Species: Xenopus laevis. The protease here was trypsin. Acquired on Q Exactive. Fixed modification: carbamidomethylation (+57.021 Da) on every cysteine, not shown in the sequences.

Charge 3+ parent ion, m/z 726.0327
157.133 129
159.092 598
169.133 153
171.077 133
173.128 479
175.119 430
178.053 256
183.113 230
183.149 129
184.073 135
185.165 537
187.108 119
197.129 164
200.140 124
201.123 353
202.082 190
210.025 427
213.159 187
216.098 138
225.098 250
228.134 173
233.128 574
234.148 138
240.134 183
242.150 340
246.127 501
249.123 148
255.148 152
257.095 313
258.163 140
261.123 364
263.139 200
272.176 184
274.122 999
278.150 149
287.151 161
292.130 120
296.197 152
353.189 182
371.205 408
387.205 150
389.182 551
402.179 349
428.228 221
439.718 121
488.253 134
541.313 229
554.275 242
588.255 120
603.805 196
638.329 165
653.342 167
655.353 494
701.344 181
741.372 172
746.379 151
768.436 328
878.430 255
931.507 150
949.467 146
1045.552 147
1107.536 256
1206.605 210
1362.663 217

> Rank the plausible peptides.
ICIQWLSTENYINGLHSK [high, 99%]

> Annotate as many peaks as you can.
W immonium = 159.092, y_2 = 234.148, a_2 = 246.127, b_2 = 274.122, y_3-H2O = 353.189, y_3 = 371.205, b_3 = 387.205, internal CIQ = 402.179, internal IQW = 428.228, internal WLST = 488.253, y_5 = 541.313, y_11++ = 638.329, y_6 = 655.353, b_5 = 701.344, y_7 = 768.436, y_8 = 931.507, y_9 = 1045.552, y_12 = 1362.663

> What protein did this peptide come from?
RING finger protein 17 isoform X1 (rnf17.S, A0A8J1MHE6), residues 907 to 924; the same sequence is also encoded elsewhere (other genes: 1).

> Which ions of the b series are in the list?
b2, b3 and b5.

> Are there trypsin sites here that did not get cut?
No site was missed.